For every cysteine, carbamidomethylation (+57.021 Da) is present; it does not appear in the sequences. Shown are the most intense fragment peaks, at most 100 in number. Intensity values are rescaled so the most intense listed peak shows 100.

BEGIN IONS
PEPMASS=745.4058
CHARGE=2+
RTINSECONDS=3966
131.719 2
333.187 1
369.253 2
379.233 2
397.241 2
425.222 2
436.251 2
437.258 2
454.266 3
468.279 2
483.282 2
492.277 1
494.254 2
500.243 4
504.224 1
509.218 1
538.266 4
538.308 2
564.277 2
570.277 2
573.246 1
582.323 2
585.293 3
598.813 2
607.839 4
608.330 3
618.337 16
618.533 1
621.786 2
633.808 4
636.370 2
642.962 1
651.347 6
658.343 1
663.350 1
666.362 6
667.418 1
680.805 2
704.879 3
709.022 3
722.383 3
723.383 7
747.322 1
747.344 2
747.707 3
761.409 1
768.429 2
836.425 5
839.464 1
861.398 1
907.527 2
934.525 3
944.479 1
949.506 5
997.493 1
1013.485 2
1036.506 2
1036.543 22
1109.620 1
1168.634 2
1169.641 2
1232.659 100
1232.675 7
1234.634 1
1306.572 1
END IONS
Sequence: ASVPVSLNAIYAER (near certain, 99%)
Mods: none | Formula: C66H108N18O21 | Cleavages seen: 8 of 13 | From protein: Starch-binding associating with outer membrane (SAMN05444388_101373, A0A1M5GES7) | Residues: 443-456 | Species: Flavobacterium johnsoniae | Precursor neutral mass: 1488.797 Da | Termini: one end was not made by the enzyme
Assignments:
* 436.251 = b5-18
* 454.266 = b5
* 538.266 = y4
* 582.323 = int. PVSLNA
* 608.330 = y11-17(2+)
* 636.370 = b7-18
* 651.347 = y5
* 666.362 = y12(2+)
* 722.383 = y6
* 768.429 = b8
* 836.425 = y7
* 839.464 = b9
* 934.525 = b10-18
* 949.506 = y8
* 1036.543 = y9
* 1168.634 = b12-18
* 1169.641 = b12-18 M+1
* 1232.659 = y11

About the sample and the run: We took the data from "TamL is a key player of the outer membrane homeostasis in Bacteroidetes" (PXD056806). Organism of origin: Flavobacterium johnsoniae. Sample conditions: medium: CYE medium. The protease used was trypsin. Run on timsTOF Pro.